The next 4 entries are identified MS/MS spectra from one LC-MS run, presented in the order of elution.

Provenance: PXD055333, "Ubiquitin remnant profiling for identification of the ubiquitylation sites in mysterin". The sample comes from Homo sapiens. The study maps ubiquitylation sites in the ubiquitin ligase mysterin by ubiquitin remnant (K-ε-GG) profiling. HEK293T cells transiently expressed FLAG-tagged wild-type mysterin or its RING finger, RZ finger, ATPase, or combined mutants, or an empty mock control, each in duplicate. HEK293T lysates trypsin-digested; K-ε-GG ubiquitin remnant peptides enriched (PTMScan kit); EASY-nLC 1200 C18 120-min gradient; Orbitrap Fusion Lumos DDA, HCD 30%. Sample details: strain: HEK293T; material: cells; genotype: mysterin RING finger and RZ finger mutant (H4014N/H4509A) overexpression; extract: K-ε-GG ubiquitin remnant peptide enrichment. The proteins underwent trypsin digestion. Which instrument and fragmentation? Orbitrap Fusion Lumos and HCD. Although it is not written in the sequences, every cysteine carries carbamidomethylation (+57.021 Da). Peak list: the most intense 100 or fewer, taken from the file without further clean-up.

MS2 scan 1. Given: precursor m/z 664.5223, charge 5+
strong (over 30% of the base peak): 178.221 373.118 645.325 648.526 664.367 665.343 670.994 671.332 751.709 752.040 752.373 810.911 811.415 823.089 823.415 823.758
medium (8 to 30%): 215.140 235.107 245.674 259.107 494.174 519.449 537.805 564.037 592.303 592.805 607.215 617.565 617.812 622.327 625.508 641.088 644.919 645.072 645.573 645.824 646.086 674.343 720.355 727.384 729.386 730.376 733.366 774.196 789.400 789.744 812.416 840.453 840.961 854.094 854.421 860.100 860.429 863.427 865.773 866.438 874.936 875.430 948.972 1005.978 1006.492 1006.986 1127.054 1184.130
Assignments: 752.040 y18³⁺+i | 751.709 y18³⁺ | 670.994 y17³⁺ | 810.911 y14²⁺ | 752.373 y18³⁺+2i | 671.332 y17³⁺+i | 823.089 y20³⁺ | 373.118 b3-H2O | 811.415 y14²⁺+i | 866.438 y15-NH3²⁺ | 875.430 y15²⁺+i | 1005.978 y17²⁺ | 789.400 y19³⁺ | 874.936 y15²⁺ | 1127.054 y18²⁺ | 729.386 y13²⁺ | 607.215 b5-H2O | 865.773 y21³⁺ | 622.327 y11²⁺
Putative IDs:
#1 ENM[+15.9949]YAVQTLK[+114.0429]DFQYVDRDGKDQGVNVR, probability 90%
Bond coverage: 9 of 26 | Species: Homo sapiens | Measured neutral mass: 3317.575 Da

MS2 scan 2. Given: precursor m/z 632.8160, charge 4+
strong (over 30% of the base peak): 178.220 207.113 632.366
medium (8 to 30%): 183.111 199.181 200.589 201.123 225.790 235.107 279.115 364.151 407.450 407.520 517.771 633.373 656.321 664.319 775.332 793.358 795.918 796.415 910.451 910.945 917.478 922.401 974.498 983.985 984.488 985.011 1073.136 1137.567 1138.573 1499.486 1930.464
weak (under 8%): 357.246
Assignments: 207.113 a2 | 795.918 y14²⁺ | 364.151 b3 | 984.488 y17²⁺+i | 796.415 y14²⁺+i | 910.451 y16²⁺ | 983.985 y17²⁺ | 974.498 y9 | 235.107 b2 | 910.945 y16²⁺+i | 1137.567 y10 | 917.478 y8 | 1138.573 y10+i | 656.321 y17³⁺
Putative IDs:
#1 SFEVVFNDPEKVYGSGEK[+114.0429]VAGR, probability 90%
Bond coverage: 8 of 21 | Species: Homo sapiens | Measured neutral mass: 2527.235 Da

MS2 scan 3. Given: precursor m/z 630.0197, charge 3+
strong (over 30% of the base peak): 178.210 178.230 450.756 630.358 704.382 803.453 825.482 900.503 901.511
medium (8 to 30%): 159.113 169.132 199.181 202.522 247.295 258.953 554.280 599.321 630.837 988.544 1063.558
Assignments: 900.503 y8 | 450.756 y8²⁺ | 901.511 y8+i | 704.382 y6 | 803.453 y7 | 825.482 b6 | 1063.558 y9 | 988.544 b7 | 554.280 internal-PVDLE | 199.181 a2
Putative IDs:
#1 LIK[+114.0429]NIEYPVDLEISK, probability 90%
Bond coverage: 4 of 14 | Species: Homo sapiens | Measured neutral mass: 1887.037 Da

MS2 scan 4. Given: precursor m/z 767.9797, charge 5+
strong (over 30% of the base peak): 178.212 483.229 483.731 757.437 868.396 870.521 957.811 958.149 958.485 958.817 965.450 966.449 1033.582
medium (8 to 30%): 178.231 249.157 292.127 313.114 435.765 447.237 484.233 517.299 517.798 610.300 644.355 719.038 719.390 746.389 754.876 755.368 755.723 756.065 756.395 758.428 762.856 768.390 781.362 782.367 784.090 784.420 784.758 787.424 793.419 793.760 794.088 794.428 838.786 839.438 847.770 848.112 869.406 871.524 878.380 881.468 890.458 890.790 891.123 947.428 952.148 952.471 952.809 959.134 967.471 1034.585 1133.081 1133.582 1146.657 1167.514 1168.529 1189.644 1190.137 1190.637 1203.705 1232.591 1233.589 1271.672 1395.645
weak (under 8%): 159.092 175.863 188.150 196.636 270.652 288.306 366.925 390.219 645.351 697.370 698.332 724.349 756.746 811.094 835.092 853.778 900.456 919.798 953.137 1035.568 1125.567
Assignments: 965.450 y9 | 483.229 y9²⁺ | 966.449 y9+i | 958.149 b24³⁺+i | 483.731 y9²⁺+i | 870.521 b8 | 868.396 y8 | 958.485 b24³⁺+2i | 1033.582 b9 | 757.437 b7 | 957.811 b24³⁺ | 958.817 b24³⁺+3i | 793.760 b20³⁺+i | 848.112 b21³⁺+i | 781.362 y7 | 871.524 b8+i | 1034.585 b9+i | 869.406 y8+i | 947.428 y9-H2O | 1167.514 y11 | 1190.137 b20²⁺+i | 794.088 b20³⁺+2i | 435.765 b8²⁺ | 756.065 b19³⁺+i | 756.395 b19³⁺+2i | 794.428 b20³⁺+3i | 517.299 b9²⁺ | 793.419 b20³⁺ | 847.770 b21³⁺ | 1189.644 b20²⁺ | 1190.637 b20²⁺+2i | 644.355 b6 | 517.798 b9²⁺+i | 1133.081 b19²⁺ | 782.367 y7+i | 447.237 y4 | 1133.582 b19²⁺+i | 891.123 b22³⁺+2i | 1146.657 b10 | 890.458 b22³⁺ | 755.723 b19³⁺ | 890.790 b22³⁺+i | 610.300 y5 | 1203.705 b11 | 484.233 y9²⁺+2i | 390.219 y3 | 724.349 y6 | 159.092 imm. W | 270.652 b5-NH3²⁺
Putative IDs:
#1 RPFGVSLLYIGWDKHYGFQLYQSDPSGNYGGWK, probability 99%
Bond coverage: 17 of 32 | Species: Homo sapiens | Measured neutral mass: 3834.862 Da